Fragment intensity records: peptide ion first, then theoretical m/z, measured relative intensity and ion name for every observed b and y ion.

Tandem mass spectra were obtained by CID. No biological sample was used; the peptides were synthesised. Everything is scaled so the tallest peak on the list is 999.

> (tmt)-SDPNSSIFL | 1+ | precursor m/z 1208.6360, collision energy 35
(432.23, 839) b2; (643.32, 90) b4;
(730.36, 140) b5; (777.41, 190) y7;
(817.39, 480) b6; (892.44, 20) y8;
(930.47, 859) b7; (1077.54, 999) b8

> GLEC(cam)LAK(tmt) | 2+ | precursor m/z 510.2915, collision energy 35
(171.11, 20) b2; (300.16, 30) b3;
(360.72, 120) y4++; (376.28, 779) y1;
(425.24, 220) y5++; (447.31, 999) y2;
(460.19, 110) b4; (481.78, 160) y6++;
(560.40, 240) y3; (573.27, 599) b5;
(644.31, 450) b6; (720.43, 160) y4;
(849.47, 10) y5

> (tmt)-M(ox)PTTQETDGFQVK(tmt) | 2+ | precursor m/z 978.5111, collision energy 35
(376.28, 450) y1; (377.21, 330) b1;
(474.26, 20) b2; (475.34, 200) y2;
(512.29, 10) y7++; (575.31, 40) b3;
(576.81, 10) y8++; (640.84, 10) y9++;
(676.35, 10) b4; (741.89, 20) y11++;
(750.47, 10) y4; (790.41, 30) y12++;
(804.41, 30) b5; (807.49, 80) y5;
(933.45, 10) b6; (1023.57, 290) y7;
(1034.50, 50) b7; (1149.53, 839) b8;
(1152.61, 210) y8; (1206.55, 30) b9;
(1280.67, 120) y9; (1353.62, 80) b10;
(1381.72, 110) y10; (1481.68, 80) b11;
(1482.76, 80) y11; (1579.82, 999) y12;
(1580.75, 709) b12

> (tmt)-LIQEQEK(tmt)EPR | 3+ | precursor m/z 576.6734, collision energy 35
(175.12, 20) y1; (272.17, 230) y2;
(343.25, 30) b1; (379.74, 40) y4++;
(456.34, 50) b2; (508.29, 140) y6++;
(584.40, 20) b3; (636.84, 10) y8++;
(664.40, 90) b7++; (693.38, 50) y9++;
(713.44, 70) b4; (728.92, 999) b8++;
(777.45, 30) b9++; (970.54, 30) b6

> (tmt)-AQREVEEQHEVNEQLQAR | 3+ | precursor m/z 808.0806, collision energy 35
(246.16, 10) y2; (293.19, 10) b3++;
(301.21, 20) b1; (357.71, 30) b4++;
(374.21, 40) y3; (407.24, 30) b5++;
(429.27, 30) b2; (471.76, 150) b6++;
(487.30, 70) y4; (536.29, 350) b7++;
(543.78, 60) y9++; (585.37, 40) b3;
(600.31, 300) b8++; (612.31, 170) y10++;
(615.36, 260) y5; (668.84, 729) b9++;
(676.34, 20) y11++; (714.41, 50) b4;
(733.37, 999) b10++; (740.86, 30) y12++;
(744.40, 230) y6; (782.90, 430) b11++;
(813.48, 30) b5; (839.92, 260) b12++;
(854.92, 30) y14++; (858.44, 719) y7;
(904.44, 300) b13++; (919.44, 10) y15++;
(942.52, 190) b6; (957.51, 699) y8;
(968.47, 270) b14++; (997.49, 30) y16++;
(1025.01, 120) b15++; (1061.52, 40) y17++;
(1071.56, 260) b7; (1086.55, 460) y9;
(1089.04, 190) b16++; (1124.56, 230) b17++;
(1199.62, 270) b8; (1223.61, 130) y10;
(1336.68, 30) b9; (1351.67, 50) y11;
(1480.71, 40) y12